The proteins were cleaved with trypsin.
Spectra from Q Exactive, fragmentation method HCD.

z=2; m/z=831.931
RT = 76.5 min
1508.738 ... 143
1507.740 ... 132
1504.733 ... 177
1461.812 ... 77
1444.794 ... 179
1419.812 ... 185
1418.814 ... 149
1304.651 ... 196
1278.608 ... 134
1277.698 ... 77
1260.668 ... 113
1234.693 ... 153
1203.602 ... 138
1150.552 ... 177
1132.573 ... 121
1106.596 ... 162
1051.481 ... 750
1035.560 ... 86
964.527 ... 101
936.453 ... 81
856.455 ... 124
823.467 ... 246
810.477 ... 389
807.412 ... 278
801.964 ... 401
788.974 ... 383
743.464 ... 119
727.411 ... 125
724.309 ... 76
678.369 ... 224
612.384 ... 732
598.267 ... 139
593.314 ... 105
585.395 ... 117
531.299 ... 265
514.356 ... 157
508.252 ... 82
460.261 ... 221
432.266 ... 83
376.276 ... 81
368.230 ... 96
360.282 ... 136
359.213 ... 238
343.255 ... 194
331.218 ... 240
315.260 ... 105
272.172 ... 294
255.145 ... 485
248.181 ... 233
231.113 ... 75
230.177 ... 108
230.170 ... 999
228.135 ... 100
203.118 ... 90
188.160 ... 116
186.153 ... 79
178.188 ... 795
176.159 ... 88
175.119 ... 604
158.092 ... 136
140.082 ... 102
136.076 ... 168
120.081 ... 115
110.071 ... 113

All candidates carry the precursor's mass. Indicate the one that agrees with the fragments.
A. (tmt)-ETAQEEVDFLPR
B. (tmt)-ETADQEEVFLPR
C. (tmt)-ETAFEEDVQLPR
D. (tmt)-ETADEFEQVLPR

Answer: C

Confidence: 99%
Peak identities:
120.08 → imm(F)
158.09 → y1-NH3
175.12 → y1
228.14 → int VQ
230.17 → whole tag
255.15 → y2-NH3
272.17 → y2
331.22 → a1
359.21 → b1
368.23 → y3-NH3
432.27 → a2
460.26 → b2
531.30 → b3
612.38 → y5
678.37 → b4
727.41 → y6
807.41 → b5
856.46 → y7
936.45 → b6
1051.48 → b7
1132.57 → y9
1150.55 → b8
1203.60 → y10
1278.61 → b9
1304.65 → y11